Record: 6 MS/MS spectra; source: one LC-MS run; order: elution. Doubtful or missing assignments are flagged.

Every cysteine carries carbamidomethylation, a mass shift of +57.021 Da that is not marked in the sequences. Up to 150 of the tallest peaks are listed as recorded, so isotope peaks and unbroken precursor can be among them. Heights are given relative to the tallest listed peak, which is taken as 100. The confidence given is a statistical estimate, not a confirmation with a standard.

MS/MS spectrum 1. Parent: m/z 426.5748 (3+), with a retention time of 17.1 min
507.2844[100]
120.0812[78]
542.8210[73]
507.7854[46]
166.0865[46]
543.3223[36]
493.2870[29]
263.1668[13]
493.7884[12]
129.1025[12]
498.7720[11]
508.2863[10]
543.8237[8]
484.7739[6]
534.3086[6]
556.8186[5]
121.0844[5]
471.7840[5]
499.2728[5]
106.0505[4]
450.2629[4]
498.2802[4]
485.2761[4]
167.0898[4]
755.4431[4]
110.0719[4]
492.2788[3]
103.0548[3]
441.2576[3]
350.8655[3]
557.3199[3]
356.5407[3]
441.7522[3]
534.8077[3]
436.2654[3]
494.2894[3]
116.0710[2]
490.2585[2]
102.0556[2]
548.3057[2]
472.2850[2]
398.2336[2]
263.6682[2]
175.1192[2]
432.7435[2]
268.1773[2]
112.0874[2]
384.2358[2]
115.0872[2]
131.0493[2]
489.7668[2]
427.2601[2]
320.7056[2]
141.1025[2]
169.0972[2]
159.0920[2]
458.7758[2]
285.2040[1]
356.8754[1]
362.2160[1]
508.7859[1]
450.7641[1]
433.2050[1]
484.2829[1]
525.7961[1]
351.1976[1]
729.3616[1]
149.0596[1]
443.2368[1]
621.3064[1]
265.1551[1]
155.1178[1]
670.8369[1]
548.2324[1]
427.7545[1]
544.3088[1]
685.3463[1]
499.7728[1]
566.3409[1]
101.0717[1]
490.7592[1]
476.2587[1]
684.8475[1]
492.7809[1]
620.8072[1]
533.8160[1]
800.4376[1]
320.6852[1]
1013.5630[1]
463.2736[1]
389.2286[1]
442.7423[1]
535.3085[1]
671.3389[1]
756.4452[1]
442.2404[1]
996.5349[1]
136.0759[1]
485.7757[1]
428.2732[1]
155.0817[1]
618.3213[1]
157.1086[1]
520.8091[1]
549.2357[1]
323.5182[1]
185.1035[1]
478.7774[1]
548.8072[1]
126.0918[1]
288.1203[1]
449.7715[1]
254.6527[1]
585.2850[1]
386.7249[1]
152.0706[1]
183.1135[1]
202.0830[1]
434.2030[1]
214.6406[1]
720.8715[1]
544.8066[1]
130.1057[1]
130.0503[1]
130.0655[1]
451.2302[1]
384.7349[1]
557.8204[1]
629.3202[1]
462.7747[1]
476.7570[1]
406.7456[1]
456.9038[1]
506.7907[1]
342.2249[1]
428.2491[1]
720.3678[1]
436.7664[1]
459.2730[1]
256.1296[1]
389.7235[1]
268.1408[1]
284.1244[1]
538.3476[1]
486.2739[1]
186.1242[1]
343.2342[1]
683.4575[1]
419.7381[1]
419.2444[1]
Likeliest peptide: KWLDKERGVF
How sure: more likely than not, 70%
Ion assignments: b8++ (507.2844) | immonium F (120.0812) | b8++ M+1 (507.7854) | y1+ (166.0865) | b8-NH3++ (498.7720) | b8++ M+2 (508.2863) | b9++ (556.8186) | immonium F M+1 (121.0844) | b8-NH3++ M+1 (499.2728) | b8-H2O++ (498.2802) | y1+ M+1 (167.0898) | b9++ M+1 (557.3199) | immonium E (102.0556) | b9-NH3++ (548.3057) | immonium R-NH3 (112.0874) | immonium W (159.0920) | b8++ M+3 (508.7859) | y2+ (265.1551) | b8-NH3++ M+2 (499.7728) | b6+ (800.4376) | b8+ (1013.5630) | b8-NH3+ (996.5349) | b3+ (428.2732) | b7++ (478.7774) | b9-NH3++ M+1 (548.8072) | b3++ (214.6406) | b9++ M+2 (557.8204)

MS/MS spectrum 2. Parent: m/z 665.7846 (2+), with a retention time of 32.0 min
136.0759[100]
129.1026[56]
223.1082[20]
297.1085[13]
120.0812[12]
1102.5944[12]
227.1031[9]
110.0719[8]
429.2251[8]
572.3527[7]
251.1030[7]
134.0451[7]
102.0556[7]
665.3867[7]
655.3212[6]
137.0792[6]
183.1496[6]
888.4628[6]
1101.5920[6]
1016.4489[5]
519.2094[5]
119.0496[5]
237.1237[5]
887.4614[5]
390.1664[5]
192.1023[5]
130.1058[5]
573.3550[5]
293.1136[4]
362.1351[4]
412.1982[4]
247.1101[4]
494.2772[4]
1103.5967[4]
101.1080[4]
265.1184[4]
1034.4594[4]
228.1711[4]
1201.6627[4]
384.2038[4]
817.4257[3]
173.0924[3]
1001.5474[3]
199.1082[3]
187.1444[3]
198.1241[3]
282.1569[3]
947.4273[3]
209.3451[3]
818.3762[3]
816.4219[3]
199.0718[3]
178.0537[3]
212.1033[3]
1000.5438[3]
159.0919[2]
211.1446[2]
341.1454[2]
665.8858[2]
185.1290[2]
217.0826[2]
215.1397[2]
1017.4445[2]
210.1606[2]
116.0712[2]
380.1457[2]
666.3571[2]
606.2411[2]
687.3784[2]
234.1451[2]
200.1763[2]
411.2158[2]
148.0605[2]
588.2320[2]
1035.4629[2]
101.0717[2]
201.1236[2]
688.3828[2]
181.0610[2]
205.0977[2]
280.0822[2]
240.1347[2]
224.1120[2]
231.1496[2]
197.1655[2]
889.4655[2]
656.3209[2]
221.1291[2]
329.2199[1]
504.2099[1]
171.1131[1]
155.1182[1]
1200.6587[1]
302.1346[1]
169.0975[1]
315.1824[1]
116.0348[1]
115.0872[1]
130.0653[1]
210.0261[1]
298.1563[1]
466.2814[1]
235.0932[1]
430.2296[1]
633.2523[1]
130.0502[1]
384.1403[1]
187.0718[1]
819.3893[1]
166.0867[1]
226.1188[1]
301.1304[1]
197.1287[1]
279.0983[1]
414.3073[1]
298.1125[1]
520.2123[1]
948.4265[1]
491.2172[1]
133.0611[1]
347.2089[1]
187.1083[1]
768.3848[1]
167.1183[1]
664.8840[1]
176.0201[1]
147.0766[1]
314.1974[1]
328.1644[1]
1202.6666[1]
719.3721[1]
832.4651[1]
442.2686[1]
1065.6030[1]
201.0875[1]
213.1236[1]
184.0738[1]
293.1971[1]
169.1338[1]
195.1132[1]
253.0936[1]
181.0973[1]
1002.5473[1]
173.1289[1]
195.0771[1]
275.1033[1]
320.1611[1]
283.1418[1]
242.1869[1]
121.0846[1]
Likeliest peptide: KWNPEYESYD
How sure: almost certain, 99%
PTMs: none; Intensity explained: 37%; Bond coverage: 6 of 9
Ion assignments: immonium Y (136.0759) | y2+ (297.1085) | b3+ (429.2251) | y1+ (134.0451) | immonium E (102.0556) | b5+ (655.3212) | immonium Y M+1 (137.0792) | b8-H2O+ (1016.4489) | PEYE internal (519.2094) | PEY internal (390.1664) | YES-H2O internal (362.1351) | b3-NH3+ (412.1982) | a1+ (101.1080) | b8+ (1034.4594) | b7+ (947.4273) | immonium W (159.0919) | NPE internal (341.1454) | b8-H2O+ M+1 (1017.4445) | YES internal (380.1457) | PEYES internal (606.2411) | b3-H2O+ (411.2158) | b8+ M+1 (1035.4629) | b5+ M+1 (656.3209) | NPEY internal (504.2099) | b2+ (315.1824) | y1-H2O+ (116.0348) | b2-NH3+ (298.1563) | b3+ M+1 (430.2296) | y3+ (384.1403) | y2-H2O+ (279.0983) | y2+ M+1 (298.1125) | PEYE internal M+1 (520.2123) | b7+ M+1 (948.4265) | b5++ (328.1644)

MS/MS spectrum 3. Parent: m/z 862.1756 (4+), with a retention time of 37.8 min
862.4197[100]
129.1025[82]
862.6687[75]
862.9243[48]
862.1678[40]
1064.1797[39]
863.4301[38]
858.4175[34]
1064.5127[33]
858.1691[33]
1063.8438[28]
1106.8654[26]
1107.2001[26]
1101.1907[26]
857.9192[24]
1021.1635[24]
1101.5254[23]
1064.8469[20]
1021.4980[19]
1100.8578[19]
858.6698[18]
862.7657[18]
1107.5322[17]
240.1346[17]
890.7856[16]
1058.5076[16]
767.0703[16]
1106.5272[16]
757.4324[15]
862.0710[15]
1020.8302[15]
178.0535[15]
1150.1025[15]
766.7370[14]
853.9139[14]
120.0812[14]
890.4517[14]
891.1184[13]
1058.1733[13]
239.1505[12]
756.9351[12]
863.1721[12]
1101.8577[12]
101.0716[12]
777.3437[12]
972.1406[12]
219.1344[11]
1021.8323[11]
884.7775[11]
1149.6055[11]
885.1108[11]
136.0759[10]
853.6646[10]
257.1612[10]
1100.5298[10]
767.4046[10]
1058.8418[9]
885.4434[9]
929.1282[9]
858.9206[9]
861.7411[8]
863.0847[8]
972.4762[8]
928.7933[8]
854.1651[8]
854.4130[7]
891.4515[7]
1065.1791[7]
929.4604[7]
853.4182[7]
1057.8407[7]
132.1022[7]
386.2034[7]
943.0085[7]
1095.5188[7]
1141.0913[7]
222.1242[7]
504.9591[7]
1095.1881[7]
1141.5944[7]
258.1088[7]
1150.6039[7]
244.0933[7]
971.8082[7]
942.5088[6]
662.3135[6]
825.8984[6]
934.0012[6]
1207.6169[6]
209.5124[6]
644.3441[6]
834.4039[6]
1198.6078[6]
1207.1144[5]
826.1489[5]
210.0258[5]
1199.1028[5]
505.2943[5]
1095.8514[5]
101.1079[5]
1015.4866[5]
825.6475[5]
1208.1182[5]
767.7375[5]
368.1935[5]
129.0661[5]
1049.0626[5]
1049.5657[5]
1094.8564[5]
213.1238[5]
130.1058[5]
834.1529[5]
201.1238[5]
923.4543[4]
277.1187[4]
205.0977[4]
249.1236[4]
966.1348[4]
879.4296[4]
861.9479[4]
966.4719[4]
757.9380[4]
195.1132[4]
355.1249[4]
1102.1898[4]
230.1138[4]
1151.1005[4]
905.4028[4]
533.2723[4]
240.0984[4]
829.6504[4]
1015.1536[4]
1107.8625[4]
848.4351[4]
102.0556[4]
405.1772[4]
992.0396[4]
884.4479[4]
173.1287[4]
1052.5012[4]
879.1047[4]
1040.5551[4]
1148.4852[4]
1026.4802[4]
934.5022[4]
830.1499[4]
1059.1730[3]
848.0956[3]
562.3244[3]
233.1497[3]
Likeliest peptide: KQEFEDQQDSNNVQQDLNRRRNEELLSL
How sure: almost certain, 99%
PTMs: none; Intensity explained: 50%; Bond coverage: 15 of 27
Ion assignments: y26+++ M+1 (1064.1797) | prec-NH3++++ M+2 (858.4175) | y26+++ M+2 (1064.5127) | prec-NH3++++ M+1 (858.1691) | y26+++ (1063.8438) | y27+++ M+1 (1106.8654) | y27+++ M+2 (1107.2001) | prec-NH3++++ (857.9192) | y25+++ M+1 (1021.1635) | y26+++ M+3 (1064.8469) | y25+++ M+2 (1021.4980) | prec-NH3++++ M+3 (858.6698) | y27+++ M+3 (1107.5322) | b2-NH3+ (240.1346) | y22+++ M+1 (890.7856) | y19+++ M+1 (767.0703) | y27+++ (1106.5272) | y12++ M+1 (757.4324) | y25+++ (1020.8302) | y19++ M+1 (1150.1025) | y19+++ (766.7370) | immonium F (120.0812) | y22+++ (890.4517) | y22+++ M+2 (891.1184) | b2-H2O+ (239.1505) | y12++ (756.9351) | immonium Q (101.0716) | b6+ (777.3437) | y24+++ M+1 (972.1406) | y2+ (219.1344) | y25+++ M+3 (1021.8323) | y19++ (1149.6055) | b2+ (257.1612) | y19+++ M+2 (767.4046) | y23+++ M+1 (929.1282) | y24+++ M+2 (972.4762) | y23+++ (928.7933) | y22+++ M+3 (891.4515) | y23+++ M+2 (929.4604) | y1+ (132.1022) | b3+ (386.2034) | y15++ M+1 (943.0085) | y19-NH3++ (1141.0913) | y12+++ (504.9591) | y19-NH3++ M+1 (1141.5944) | QE internal (258.1088) | y19++ M+2 (1150.6039) | DQ internal (244.0933) | y24+++ (971.8082) | y15++ (942.5088) | b5+ (662.3135) | y15-NH3++ (934.0012) | y20++ M+1 (1207.6169) | y20-NH3++ (1198.6078) | y20++ (1207.1144) | y20-NH3++ M+1 (1199.1028) | y12+++ M+1 (505.2943) | a1+ (101.1079) | y20++ M+2 (1208.1182) | y19+++ M+3 (767.7375) | b3-H2O+ (368.1935) | y17++ (1049.0626) | y17++ M+1 (1049.5657) | y2-H2O+ (201.1238) | EF internal (277.1187) | EF-CO internal (249.1236) | y12++ M+2 (757.9380) | QE-CO internal (230.1138) | y19++ M+3 (1151.1005) | b7+ (905.4028) | b4+ (533.2723) | QE-H2O internal (240.0984) | immonium E (102.0556) | QEF internal (405.1772) | y16++ (992.0396) | y17-NH3++ (1040.5551) | b9+ (1148.4852) | y15-NH3++ M+1 (934.5022) | y27++++ (830.1499)

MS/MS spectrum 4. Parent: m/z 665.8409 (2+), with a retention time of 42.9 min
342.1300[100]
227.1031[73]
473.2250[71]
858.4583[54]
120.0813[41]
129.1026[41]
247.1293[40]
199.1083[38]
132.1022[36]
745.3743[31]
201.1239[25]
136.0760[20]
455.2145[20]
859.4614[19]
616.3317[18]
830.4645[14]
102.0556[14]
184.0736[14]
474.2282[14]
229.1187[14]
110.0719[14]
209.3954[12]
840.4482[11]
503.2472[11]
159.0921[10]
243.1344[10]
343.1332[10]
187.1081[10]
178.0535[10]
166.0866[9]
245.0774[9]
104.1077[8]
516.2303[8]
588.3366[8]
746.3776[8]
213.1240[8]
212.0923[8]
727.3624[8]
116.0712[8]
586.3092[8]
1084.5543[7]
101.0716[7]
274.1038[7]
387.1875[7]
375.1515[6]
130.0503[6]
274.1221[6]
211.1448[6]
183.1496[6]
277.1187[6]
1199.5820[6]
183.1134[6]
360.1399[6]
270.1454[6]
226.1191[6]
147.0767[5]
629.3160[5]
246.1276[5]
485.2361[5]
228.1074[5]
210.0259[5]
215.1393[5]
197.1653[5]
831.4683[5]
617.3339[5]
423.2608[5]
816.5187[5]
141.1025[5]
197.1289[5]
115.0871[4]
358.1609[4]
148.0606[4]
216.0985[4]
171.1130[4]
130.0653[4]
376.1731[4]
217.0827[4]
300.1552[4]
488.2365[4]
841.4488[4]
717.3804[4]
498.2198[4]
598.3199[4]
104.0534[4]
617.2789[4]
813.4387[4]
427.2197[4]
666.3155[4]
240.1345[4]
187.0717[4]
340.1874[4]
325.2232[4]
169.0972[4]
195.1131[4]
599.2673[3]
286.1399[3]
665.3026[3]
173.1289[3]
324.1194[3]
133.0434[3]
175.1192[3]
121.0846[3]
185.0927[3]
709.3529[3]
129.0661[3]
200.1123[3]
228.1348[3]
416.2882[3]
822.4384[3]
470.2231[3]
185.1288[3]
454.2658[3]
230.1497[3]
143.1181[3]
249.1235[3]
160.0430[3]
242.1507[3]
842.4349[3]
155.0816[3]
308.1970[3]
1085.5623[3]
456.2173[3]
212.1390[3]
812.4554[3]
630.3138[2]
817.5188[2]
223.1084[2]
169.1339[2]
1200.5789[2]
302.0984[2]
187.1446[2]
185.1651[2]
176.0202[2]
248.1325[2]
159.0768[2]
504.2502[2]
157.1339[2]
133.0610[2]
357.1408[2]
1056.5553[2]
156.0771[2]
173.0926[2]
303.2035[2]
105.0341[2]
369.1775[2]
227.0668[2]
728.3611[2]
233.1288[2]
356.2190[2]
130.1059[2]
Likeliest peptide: KTSGEIELPEDL
How sure: almost certain, 99%
PTMs: none; Intensity explained: 48%; Bond coverage: 8 of 11
Ion assignments: PED internal (342.1300) | y4+ (473.2250) | b8+ (858.4583) | y2+ (247.1293) | y1+ (132.1022) | b7+ (745.3743) | y4-H2O+ (455.2145) | b8+ M+1 (859.4614) | b6+ (616.3317) | a8+ (830.4645) | immonium E (102.0556) | y4+ M+1 (474.2282) | y2-H2O+ (229.1187) | b8-H2O+ (840.4482) | b5+ (503.2472) | PED internal M+1 (343.1332) | a6+ (588.3366) | b7+ M+1 (746.3776) | b2-NH3+ (213.1240) | b7-H2O+ (727.3624) | y5+ (586.3092) | b10+ (1084.5543) | SGE internal (274.1038) | SGEI internal (387.1875) | TSGE internal (375.1515) | b11+ (1199.5820) | b5-H2O+ (485.2361) | a8+ M+1 (831.4683) | b6+ M+1 (617.3339) | y3-H2O+ (358.1609) | y3+ (376.1731) | b3-NH3+ (300.1552) | b8-H2O+ M+1 (841.4488) | a7+ (717.3804) | b6-H2O+ (598.3199) | ELP internal (340.1874) | PED-H2O internal (324.1194) | b2+ (230.1497) | b10+ M+1 (1085.5623) | y4-H2O+ M+1 (456.2173) | b2-H2O+ (212.1390) | b11+ M+1 (1200.5789) | y2+ M+1 (248.1325) | b5+ M+1 (504.2502) | a10+ (1056.5553) | b7-H2O+ M+1 (728.3611) | IEL internal (356.2190)

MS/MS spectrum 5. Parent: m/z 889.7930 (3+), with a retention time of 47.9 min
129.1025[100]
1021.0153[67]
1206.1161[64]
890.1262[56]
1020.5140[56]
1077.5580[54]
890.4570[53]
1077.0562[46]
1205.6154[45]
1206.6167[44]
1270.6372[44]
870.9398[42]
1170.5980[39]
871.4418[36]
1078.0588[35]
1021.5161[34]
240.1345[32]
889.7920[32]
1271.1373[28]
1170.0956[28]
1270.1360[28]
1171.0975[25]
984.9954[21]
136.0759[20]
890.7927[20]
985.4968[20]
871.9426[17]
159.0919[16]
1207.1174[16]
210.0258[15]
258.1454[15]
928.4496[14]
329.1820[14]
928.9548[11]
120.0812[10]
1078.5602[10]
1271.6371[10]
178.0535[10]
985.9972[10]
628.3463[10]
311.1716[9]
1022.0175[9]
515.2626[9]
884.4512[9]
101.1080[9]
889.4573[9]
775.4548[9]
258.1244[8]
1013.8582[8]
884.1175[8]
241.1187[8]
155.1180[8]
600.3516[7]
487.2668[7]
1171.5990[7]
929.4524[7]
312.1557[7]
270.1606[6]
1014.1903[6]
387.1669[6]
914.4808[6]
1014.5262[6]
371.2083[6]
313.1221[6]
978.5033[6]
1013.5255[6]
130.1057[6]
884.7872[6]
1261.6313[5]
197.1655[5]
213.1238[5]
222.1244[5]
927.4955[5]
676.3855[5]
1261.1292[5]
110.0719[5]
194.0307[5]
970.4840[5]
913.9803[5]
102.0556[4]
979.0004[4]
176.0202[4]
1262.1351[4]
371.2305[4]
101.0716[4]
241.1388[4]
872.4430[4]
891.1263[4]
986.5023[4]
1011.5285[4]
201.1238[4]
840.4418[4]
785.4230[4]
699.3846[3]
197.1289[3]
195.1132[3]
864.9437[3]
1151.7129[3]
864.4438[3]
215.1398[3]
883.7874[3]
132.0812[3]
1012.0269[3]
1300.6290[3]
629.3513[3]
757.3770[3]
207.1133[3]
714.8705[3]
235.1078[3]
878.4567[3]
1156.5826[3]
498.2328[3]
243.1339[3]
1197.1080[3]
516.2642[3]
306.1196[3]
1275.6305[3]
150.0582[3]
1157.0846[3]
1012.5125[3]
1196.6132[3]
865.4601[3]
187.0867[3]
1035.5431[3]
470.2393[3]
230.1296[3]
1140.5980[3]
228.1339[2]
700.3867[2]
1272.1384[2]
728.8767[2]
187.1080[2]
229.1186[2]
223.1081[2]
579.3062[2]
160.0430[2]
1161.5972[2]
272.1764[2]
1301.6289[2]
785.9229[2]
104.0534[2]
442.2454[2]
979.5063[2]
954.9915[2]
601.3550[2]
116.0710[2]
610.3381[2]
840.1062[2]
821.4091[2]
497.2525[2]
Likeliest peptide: KEAWLAIDVQGRGSITSRDLSAYM
How sure: almost certain, 99%
PTMs: none; Intensity explained: 79%; Bond coverage: 13 of 23
Ion assignments: y19++ M+1 (1021.0153) | y22++ M+1 (1206.1161) | prec+++ M+1 (890.1262) | y19++ (1020.5140) | y20++ M+1 (1077.5580) | prec+++ M+2 (890.4570) | y20++ (1077.0562) | y22++ (1205.6154) | y22++ M+2 (1206.6167) | y23++ M+1 (1270.6372) | y16++ (870.9398) | y21++ M+1 (1170.5980) | y16++ M+1 (871.4418) | y20++ M+2 (1078.0588) | y19++ M+2 (1021.5161) | b2-H2O+ (240.1345) | prec+++ (889.7920) | y23++ M+2 (1271.1373) | y21++ (1170.0956) | y23++ (1270.1360) | y21++ M+2 (1171.0975) | y18++ (984.9954) | immonium Y (136.0759) | prec+++ M+3 (890.7927) | y18++ M+1 (985.4968) | y16++ M+2 (871.9426) | immonium W (159.0919) | y22++ M+3 (1207.1174) | b2+ (258.1454) | y17++ (928.4496) | b3+ (329.1820) | y17++ M+1 (928.9548) | y20++ M+3 (1078.5602) | y23++ M+3 (1271.6371) | y18++ M+2 (985.9972) | b5+ (628.3463) | b3-H2O+ (311.1716) | y19++ M+3 (1022.0175) | b4+ (515.2626) | prec-NH3+++ M+1 (884.4512) | a1+ (101.1080) | AW internal (258.1244) | prec-NH3+++ (884.1175) | b2-NH3+ (241.1187) | a5+ (600.3516) | a4+ (487.2668) | y21++ M+3 (1171.5990) | y17++ M+2 (929.4524) | b3-NH3+ (312.1557) | EAW internal (387.1669) | AWL internal (371.2083) | y2+ (313.1221) | prec-NH3+++ M+2 (884.7872) | y23-H2O++ M+1 (1261.6313) | b8+ (927.4955) | y23-H2O++ (1261.1292) | immonium E (102.0556) | y23-H2O++ M+2 (1262.1351) | immonium Q (101.0716) | b2-H2O+ M+1 (241.1388) | y16++ M+3 (872.4430) | y18++ M+3 (986.5023) | SI internal (201.1238) | b6+ (699.3846) | IT-H2O internal (197.1289) | IT internal (215.1398) | prec-H2O+++ (883.7874) | y12+ (1300.6290) | b5+ M+1 (629.3513) | y14++ (757.3770) | AY-CO internal (207.1133) | AY internal (235.1078) | b4-NH3+ (498.2328) | y22-H2O++ M+1 (1197.1080) | b4+ M+1 (516.2642) | y1+ (150.0582) | y22-H2O++ (1196.6132) | AW-CO internal (230.1296) | VQ internal (228.1339) | b6+ M+1 (700.3867) | ID internal (229.1186) | y12+ M+1 (1301.6289) | immonium M (104.0534) | AWLA internal (442.2454) | a5+ M+1 (601.3550) | b5-H2O+ (610.3381) | y15++ (821.4091) | b4-H2O+ (497.2525)

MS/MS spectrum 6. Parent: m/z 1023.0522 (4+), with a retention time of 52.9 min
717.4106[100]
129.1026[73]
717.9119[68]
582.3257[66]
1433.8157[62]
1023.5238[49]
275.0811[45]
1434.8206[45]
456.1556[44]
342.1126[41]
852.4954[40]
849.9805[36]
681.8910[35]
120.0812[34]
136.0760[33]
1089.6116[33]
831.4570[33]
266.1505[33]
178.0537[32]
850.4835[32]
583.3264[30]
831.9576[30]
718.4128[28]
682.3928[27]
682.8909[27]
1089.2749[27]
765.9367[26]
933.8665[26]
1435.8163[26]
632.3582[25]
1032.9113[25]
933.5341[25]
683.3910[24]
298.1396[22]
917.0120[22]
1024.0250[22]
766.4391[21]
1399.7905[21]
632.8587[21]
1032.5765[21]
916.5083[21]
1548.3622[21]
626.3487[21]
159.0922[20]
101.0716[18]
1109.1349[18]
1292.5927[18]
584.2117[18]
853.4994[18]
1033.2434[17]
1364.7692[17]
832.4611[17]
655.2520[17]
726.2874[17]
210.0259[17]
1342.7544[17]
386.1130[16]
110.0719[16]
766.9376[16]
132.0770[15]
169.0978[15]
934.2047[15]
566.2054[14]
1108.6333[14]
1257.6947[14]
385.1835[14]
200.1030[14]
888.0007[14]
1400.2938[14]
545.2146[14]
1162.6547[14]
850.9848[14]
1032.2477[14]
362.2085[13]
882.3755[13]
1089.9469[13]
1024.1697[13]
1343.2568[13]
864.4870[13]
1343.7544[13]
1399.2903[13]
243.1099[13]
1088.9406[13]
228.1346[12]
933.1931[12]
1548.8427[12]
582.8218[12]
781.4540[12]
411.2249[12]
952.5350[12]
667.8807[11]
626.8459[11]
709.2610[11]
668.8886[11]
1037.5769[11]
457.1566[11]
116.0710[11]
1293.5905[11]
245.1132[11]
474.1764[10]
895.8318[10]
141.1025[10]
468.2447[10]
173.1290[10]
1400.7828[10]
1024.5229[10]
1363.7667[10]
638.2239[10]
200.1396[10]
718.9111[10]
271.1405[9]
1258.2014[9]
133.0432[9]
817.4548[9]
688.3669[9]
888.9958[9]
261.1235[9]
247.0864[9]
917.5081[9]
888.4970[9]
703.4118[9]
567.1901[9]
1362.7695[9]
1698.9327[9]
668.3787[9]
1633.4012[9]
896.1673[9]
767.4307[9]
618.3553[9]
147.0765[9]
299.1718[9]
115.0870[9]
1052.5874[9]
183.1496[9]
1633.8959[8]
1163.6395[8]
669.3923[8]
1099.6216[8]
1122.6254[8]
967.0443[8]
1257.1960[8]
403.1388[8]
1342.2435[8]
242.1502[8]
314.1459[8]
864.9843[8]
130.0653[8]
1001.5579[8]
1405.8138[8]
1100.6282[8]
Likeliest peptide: KAGPLDPRTEVVVAPPAPYLASVRAQLPAEIGVAAQNCY
How sure: highly likely, 90%
PTMs: only the fixed ones; Intensity explained: 61%; Bond coverage: 17 of 38
Ion assignments: b14++ (717.4106) | b14++ M+1 (717.9119) | b6+ (582.3257) | b14+ (1433.8157) | NC internal (275.0811) | b14+ M+1 (1434.8206) | y3+ (456.1556) | y2+ (342.1126) | b17++ (849.9805) | b13++ (681.8910) | b3-H2O++ (120.0812) | immonium Y (136.0760) | b32+++ M+2 (1089.6116) | APP internal (266.1505) | b17++ M+1 (850.4835) | b6+ M+1 (583.3264) | b14++ M+2 (718.4128) | PRTEVV internal (682.3928) | b32+++ M+1 (1089.2749) | b15++ (765.9367) | b27+++ M+2 (933.8665) | b14+ M+2 (1435.8163) | b12++ (632.3582) | b30+++ M+2 (1032.9113) | b27+++ M+1 (933.5341) | PRTEVV internal M+1 (683.3910) | PAE internal (298.1396) | b15++ M+1 (766.4391) | b27++ M+1 (1399.7905) | b12++ M+1 (632.8587) | b30+++ M+1 (1032.5765) | immonium Q (101.0716) | y12+ (1292.5927) | y4+ (584.2117) | b30+++ M+3 (1033.2434) | y5+ (655.2520) | y6+ (726.2874) | b26++ (1342.7544) | b15++ M+2 (766.9376) | b4-NH3++ (169.0978) | b27+++ M+3 (934.2047) | y4-H2O+ (566.2054) | AAQN internal (385.1835) | AQ internal (200.1030) | b27++ M+2 (1400.2938) | b17++ M+2 (850.9848) | b30+++ (1032.2477) | y8+ (882.3755) | b32+++ M+3 (1089.9469) | b26++ M+1 (1343.2568) | b26++ M+2 (1343.7544) | b27++ (1399.2903) | QN internal (243.1099) | b32+++ (1088.9406) | GVA internal (228.1346) | b27+++ (933.1931) | LPAE internal (411.2249) | y6-NH3+ (709.2610) | y3+ M+1 (457.1566) | y12+ M+1 (1293.5905) | AQNC internal (474.1764) | PAEIG internal (468.2447) | b13+ M+1 (1363.7667) | y5-NH3+ (638.2239) | b2+ (200.1396) | b14++ M+3 (718.9111) | AAQ internal (271.1405) | immonium C(cam) (133.0432) | PY internal (261.1235) | NC-CO internal (247.0864) | y4-NH3+ (567.1901) | b13+ (1362.7695) | GVAA internal (299.1718) | QNC internal (403.1388) | QL internal (242.1502) | AQN internal (314.1459) | a14+ (1405.8138)

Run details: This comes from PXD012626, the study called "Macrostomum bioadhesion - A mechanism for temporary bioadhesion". Biological source: Macrostomum lignano. Experimental condition: strain: DV1; material: tail tissue; extract: deglycosylated. Proteolysis: Lys-N. Instrument = Q Exactive; fragmentation = HCD.